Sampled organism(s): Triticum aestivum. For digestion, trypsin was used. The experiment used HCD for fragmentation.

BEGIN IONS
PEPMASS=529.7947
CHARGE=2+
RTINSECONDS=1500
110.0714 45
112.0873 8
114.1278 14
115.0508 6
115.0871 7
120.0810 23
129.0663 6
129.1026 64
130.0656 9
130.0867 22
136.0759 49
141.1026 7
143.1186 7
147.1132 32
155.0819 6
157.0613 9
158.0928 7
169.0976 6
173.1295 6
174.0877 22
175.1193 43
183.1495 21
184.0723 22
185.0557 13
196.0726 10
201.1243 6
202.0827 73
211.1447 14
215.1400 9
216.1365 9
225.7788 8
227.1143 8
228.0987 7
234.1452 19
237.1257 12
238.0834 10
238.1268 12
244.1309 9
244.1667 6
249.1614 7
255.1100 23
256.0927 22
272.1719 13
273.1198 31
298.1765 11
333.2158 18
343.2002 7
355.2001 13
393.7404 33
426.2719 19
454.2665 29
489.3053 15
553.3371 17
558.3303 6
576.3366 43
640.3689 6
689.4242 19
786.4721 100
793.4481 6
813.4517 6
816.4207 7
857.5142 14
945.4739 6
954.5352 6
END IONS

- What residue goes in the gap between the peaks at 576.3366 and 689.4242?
  Taking the difference yields 113.0876, in agreement with leucine or isoleucine (L/I), residue mass 113.0841.

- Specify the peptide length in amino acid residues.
  11 amino acid residues.

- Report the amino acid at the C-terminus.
  K = lysine.

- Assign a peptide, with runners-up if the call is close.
  NSAPLSGVVSK (almost certain, 99%)

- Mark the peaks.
  147.11 -> y1, 234.15 -> y2, 333.22 -> y3, 489.31 -> y5, 576.34 -> y6, 689.42 -> y7, 786.47 -> y8, 393.74 -> y8^2, 857.51 -> y9, 202.08 -> b2, 273.12 -> b3, 129.10 -> y1-H2O, 130.09 -> y1-NH3, 216.14 -> y2-H2O, 558.33 -> y6-H2O, 184.07 -> b2-H2O, 185.06 -> b2-NH3, 255.11 -> b3-H2O, 256.09 -> b3-NH3, 174.09 -> a2, 141.10 -> int(AP-CO), 169.10 -> int(AP), 173.13 -> int(LS-CO), 183.15 -> int(PL-CO), 201.12 -> int(LS), 211.14 -> int(PL), 244.13 -> int(SGV), 298.18 -> int(PLS), 343.20 -> int(SGVV), 355.20 -> int(PLSG), 454.27 -> int(PLSGV), 553.34 -> int(PLSGVV)

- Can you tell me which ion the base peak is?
  m/z 786.4721 represents y8, namely the last 8 residues (PLSGVVSK), charge 1+.

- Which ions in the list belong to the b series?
  b2 and b3.